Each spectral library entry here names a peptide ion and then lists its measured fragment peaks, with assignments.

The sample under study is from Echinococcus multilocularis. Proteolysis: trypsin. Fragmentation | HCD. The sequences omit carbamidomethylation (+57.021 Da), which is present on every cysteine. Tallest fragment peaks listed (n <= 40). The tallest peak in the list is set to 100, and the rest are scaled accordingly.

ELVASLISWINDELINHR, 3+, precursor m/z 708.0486
-----
[159.091, 69] immonium W
[171.113, 11] int VA
[173.128, 16] int SL-CO
[175.119, 37] y1
[197.128, 24]
[201.123, 22] int SL
[215.139, 100] a2
[225.123, 17] b2-H2O
[240.135, 14] int VAS-H2O
[243.134, 60] b2
[246.123, 14] int SW-CO
[246.155, 11]
[254.150, 28]
[258.145, 12] int VAS
[274.119, 34] int SW
[296.197, 20]
[302.636, 12]
[312.180, 11] y2
[324.192, 39] b3-H2O
[369.191, 11]
[374.214, 16]
[426.220, 29] y3
[487.299, 23]
[539.305, 21] y4
[546.233, 11]
[652.388, 21] y5
[673.377, 24]
[730.356, 14]
[760.409, 36]
[781.431, 28] y6
[891.450, 31]
[896.458, 22] y7
[962.486, 23]
[1010.502, 78] y8
[1123.584, 45] y9
[1125.564, 14]
[1212.578, 16]
[1309.661, 14] y10
[1396.697, 33] y11
[1398.672, 14]
-----
Probability correct: 99%

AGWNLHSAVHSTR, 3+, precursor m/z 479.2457
-----
[101.072, 12] a2
[110.072, 78] immonium H
[120.081, 13]
[129.066, 10] b2
[129.102, 20]
[130.065, 8]
[130.087, 9]
[132.081, 15]
[136.076, 8]
[147.113, 7]
[159.092, 100] immonium W
[175.119, 23] y1
[187.087, 11]
[200.140, 10]
[216.114, 13] int GW-CO
[225.098, 11] int HS
[244.108, 18] int GW
[244.165, 8]
[250.632, 22] y4(2+)
[251.154, 9]
[274.187, 8]
[284.103, 7]
[301.128, 7] int WN
[302.670, 6]
[347.182, 6]
[358.151, 8] int GWN
[363.199, 32] y3
[365.193, 6] int NLH
[379.202, 7] y7(2+)
[431.217, 7]
[438.724, 27] y8-H2O(2+)
[447.729, 29] y8(2+)
[500.258, 36] y4
[552.780, 7] y10-NH3(2+)
[561.296, 10] y10(2+)
[599.326, 12] y5
[670.363, 21] y6
[682.844, 9] y12(2+)
[757.395, 55] y7
[894.454, 20] y8
-----
Probability correct: 99%

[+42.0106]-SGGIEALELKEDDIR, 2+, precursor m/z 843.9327
-----
[129.103, 8]
[136.076, 4]
[143.118, 4]
[169.061, 10] b2-H2O
[175.119, 17] y1
[187.072, 7] b2
[200.139, 4]
[215.708, 4]
[217.082, 4]
[226.082, 4] b3-H2O
[230.077, 11]
[243.134, 8] int IE
[244.093, 62] b3
[288.203, 100] y2
[311.171, 6]
[314.171, 6] int IEA
[329.182, 23] a4
[339.166, 4] b4-H2O
[357.177, 42] b4
[403.230, 9] y3
[426.200, 6]
[427.197, 4]
[468.209, 5] b5-H2O
[486.219, 30] b5
[518.259, 6] y4
[539.251, 4] b6-H2O
[557.257, 26] b6
[601.321, 4] y10(2+)
[647.299, 13] y5
[665.848, 6] y11(2+)
[670.342, 8] b7
[775.394, 21] y6
[888.479, 25] y7
[999.515, 4] y8-H2O
[1017.521, 29] y8
[1130.605, 24] y9
[1201.643, 22] y10
[1312.674, 5] y11-H2O
[1330.684, 20] y11
[1399.664, 8] b13
-----
Probability correct: 99%

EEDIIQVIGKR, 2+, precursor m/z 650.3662
-----
[101.072, 17] immonium Q
[102.055, 14] a1
[110.072, 24]
[120.081, 24]
[129.102, 47]
[130.087, 12]
[136.076, 28]
[143.118, 11] int IG-CO
[147.113, 13]
[171.112, 13] int IG
[175.119, 47] y1
[187.144, 43]
[195.076, 15]
[201.124, 23]
[213.087, 16]
[228.134, 12] int QV
[231.097, 21] a2
[241.082, 35] b2-H2O
[242.151, 12] int IQ
[245.077, 22] int ED
[302.635, 11]
[356.109, 58] b3-H2O
[360.236, 35] y3
[374.119, 37] b3
[441.197, 35]
[459.206, 13] a4
[469.190, 23] b4-H2O
[473.320, 37] y4
[487.203, 18] b4
[572.387, 43] y5
[641.359, 10] prec-H2O(2+)
[683.418, 15] y6-NH3
[700.446, 95] y6
[731.407, 9]
[747.433, 10]
[813.531, 100] y7
[926.620, 14] y8
[1015.557, 10]
[1023.545, 10]
[1041.644, 28] y9
-----
Probability correct: 99%